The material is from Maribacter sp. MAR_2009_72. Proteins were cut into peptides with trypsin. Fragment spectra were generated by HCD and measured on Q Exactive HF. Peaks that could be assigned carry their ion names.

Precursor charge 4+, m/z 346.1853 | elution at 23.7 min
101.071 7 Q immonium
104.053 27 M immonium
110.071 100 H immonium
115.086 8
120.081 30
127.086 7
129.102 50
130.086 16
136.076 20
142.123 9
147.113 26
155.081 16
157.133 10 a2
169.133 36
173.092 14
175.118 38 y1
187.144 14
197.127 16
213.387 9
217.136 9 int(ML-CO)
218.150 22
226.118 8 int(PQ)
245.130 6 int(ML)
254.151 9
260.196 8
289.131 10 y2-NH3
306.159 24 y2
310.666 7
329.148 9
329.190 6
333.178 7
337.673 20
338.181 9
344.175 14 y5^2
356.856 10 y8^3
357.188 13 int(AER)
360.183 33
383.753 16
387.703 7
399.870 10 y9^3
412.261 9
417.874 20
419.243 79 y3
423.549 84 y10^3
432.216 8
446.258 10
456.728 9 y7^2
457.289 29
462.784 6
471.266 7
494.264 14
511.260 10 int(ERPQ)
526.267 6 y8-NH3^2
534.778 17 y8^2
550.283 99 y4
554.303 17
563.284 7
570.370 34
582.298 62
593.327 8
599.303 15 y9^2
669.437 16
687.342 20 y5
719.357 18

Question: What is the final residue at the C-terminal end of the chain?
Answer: Arginine (R).

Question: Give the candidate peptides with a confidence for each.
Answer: IAERPQHMLMR [near certain]

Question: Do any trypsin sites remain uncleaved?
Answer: No.